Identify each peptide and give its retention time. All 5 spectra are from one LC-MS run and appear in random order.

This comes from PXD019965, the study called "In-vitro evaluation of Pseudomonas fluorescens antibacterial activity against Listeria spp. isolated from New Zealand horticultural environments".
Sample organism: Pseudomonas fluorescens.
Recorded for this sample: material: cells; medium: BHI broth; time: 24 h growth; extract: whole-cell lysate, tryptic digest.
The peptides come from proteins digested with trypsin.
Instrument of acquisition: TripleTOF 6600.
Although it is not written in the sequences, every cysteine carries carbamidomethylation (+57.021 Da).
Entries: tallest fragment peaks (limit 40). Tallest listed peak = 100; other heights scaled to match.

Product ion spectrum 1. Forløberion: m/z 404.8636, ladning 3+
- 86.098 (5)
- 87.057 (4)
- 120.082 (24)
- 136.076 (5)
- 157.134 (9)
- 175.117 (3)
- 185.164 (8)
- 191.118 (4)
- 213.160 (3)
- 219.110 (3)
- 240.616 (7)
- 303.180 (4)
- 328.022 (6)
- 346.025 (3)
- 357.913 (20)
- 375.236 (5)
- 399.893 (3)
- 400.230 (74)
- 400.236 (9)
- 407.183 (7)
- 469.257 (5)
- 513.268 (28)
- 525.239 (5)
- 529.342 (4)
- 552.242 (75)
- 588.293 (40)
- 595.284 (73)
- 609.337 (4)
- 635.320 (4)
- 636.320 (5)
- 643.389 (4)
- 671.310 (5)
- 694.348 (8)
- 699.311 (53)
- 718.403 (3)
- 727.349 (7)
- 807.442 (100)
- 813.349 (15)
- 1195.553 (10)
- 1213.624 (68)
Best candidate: HIEDGFNPGAR 99%
Fragment assignments: {"immonium L/I": 86.098, "immonium F": 120.082, "y_1": 175.117, "y_3": 303.180, "y_4": 400.230, "b_7^2": 407.183, "b_5": 552.242, "b_6": 699.311, "b_7": 813.349}
tR = 41.5 min

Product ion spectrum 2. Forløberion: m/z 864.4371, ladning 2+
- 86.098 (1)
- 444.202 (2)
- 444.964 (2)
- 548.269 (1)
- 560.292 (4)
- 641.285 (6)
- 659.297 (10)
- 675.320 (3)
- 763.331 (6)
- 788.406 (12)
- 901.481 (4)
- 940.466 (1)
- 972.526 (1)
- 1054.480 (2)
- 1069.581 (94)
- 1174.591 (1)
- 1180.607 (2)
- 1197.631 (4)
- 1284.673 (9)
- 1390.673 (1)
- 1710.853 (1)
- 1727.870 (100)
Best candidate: LDSGASQPAILDAQWR 99%
Fragment assignments: {"immonium L/I": 86.098, "b_5": 444.202, "y_4": 560.292, "b_7-H2O": 641.285, "b_7": 659.297, "y_5": 675.320, "y_6": 788.406, "y_7": 901.481, "b_10": 940.466, "y_8": 972.526, "y_9": 1069.581, "y_10-NH3": 1180.607, "y_10": 1197.631, "y_11": 1284.673, "parent": 1727.870}
tR = 73.9 min

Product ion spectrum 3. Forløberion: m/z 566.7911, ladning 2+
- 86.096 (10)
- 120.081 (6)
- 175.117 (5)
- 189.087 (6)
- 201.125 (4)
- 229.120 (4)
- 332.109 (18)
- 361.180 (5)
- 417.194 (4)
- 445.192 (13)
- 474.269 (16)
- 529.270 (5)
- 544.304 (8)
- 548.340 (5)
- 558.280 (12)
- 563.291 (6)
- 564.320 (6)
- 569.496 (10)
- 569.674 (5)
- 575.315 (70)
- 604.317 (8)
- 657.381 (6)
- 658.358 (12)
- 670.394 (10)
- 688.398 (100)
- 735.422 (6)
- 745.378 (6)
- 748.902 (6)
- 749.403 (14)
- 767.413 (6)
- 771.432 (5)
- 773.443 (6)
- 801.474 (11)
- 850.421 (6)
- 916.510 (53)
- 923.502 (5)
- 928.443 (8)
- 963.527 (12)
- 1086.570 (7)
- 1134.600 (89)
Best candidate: SEDILTLADR 90%
Fragment assignments: {"immonium L/I": 86.096, "y_1": 175.117, "a_2": 189.087, "b_3": 332.109, "y_3": 361.180, "a_4": 417.194, "b_4": 445.192, "y_4": 474.269, "b_5": 558.280, "y_5": 575.315, "y_6-H2O": 670.394, "y_6": 688.398, "y_7": 801.474, "y_8": 916.510}
tR = 67.5 min

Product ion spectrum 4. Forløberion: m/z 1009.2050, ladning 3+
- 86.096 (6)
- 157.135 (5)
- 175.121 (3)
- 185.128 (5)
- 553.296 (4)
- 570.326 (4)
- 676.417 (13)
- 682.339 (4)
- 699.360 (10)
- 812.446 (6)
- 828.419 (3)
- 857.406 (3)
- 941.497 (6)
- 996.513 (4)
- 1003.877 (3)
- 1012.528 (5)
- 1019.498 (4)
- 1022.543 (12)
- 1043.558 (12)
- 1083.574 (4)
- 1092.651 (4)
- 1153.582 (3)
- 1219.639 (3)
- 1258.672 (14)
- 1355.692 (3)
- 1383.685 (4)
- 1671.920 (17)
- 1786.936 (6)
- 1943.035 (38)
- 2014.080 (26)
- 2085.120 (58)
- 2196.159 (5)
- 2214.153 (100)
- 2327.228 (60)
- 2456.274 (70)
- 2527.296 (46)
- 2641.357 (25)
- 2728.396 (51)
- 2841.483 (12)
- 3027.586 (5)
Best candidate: ALLSNAEIEAAGVDGSLRPEQLDLAAFVR 99%
Fragment assignments: {"immonium L/I": 86.096, "a_2": 157.135, "y_1": 175.121, "b_2": 185.128, "b_6-NH3": 553.296, "b_6": 570.326, "y_6": 676.417, "b_7-NH3": 682.339, "b_7": 699.360, "b_8": 812.446, "b_9": 941.497, "b_10": 1012.528, "b_11": 1083.574, "y_23-H2O^2": 1219.639, "y_11": 1258.672, "y_26-H2O^2": 1355.692, "y_15": 1671.920, "y_16": 1786.936, "y_18": 1943.035, "y_19": 2014.080, "y_20": 2085.120, "y_21-H2O": 2196.159, "y_21": 2214.153, "y_22": 2327.228, "y_23": 2456.274, "y_24": 2527.296, "y_25": 2641.357, "y_26": 2728.396, "y_27": 2841.483}
tR = 101.9 min

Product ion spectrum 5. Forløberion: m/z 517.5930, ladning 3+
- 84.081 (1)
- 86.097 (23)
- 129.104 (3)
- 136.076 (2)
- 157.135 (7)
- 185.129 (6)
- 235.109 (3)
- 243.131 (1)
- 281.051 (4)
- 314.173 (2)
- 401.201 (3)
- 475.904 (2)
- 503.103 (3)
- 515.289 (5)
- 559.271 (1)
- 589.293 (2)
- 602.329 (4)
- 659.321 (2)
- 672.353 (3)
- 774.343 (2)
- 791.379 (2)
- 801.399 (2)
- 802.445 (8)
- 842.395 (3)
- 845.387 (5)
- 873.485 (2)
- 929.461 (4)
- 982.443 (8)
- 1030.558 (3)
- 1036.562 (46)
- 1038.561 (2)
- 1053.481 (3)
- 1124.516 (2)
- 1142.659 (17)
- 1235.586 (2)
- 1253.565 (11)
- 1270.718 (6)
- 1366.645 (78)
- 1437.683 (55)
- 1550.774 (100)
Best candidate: IAIEAAHADYWYK 99%
Fragment assignments: {"immonium K-NH3": 84.081, "immonium L/I": 86.097, "y_1-H2O": 129.104, "immonium Y": 136.076, "a_2": 157.135, "b_2": 185.129, "internal AIE": 314.173, "y_4": 659.321, "y_5": 774.343, "y_6": 845.387, "y_7": 982.443, "y_8": 1053.481, "y_9": 1124.516, "y_10": 1253.565, "y_11": 1366.645, "y_12": 1437.683, "parent": 1550.774}
tR = 65.9 min